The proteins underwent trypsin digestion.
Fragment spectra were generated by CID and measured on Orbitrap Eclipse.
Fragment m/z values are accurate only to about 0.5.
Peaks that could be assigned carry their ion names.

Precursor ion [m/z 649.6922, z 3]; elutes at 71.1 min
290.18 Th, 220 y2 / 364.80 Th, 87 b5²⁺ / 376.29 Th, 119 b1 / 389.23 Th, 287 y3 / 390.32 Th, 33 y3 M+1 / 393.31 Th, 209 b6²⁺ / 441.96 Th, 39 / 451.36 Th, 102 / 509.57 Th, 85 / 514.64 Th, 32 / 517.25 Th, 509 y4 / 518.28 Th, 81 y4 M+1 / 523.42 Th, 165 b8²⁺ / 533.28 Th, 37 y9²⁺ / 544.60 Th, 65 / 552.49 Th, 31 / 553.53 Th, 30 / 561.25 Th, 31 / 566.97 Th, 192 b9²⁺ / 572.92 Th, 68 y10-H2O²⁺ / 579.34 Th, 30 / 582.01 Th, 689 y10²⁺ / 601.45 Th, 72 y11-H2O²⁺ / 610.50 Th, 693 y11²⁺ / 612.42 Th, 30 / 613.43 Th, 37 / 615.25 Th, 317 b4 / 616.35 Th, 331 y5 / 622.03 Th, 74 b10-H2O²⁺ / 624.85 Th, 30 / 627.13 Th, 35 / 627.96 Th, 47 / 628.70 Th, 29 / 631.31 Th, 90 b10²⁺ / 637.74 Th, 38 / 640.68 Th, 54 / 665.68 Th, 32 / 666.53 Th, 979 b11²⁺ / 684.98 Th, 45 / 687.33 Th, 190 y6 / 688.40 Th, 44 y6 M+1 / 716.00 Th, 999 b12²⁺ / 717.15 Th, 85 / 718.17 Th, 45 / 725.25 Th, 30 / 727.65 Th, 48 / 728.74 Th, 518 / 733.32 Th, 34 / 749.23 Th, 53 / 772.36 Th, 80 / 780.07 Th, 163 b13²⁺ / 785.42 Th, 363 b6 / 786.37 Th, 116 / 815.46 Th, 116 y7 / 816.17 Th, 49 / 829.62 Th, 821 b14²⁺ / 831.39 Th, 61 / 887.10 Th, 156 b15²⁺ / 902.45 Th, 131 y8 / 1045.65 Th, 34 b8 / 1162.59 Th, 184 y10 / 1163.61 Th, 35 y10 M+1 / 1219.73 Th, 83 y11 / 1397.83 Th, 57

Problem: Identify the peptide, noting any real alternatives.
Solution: [TMTpro]-APAAIGPYSQAVQVDR
Match probability: 99%

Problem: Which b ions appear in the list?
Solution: b1, b4, b5, b6, b8, b9, b10, b11, b12, b13, b14 and b15.

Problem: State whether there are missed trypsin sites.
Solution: None present.

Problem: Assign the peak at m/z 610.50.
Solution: The signal at m/z 610.50 corresponds to y11²⁺, namely the last 11 residues (GPYSQAVQVDR), charge 2+.

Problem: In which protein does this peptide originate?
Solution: 2-iminobutanoate/2-iminopropanoate deaminase (Rida, P52760), residues 14 to 29.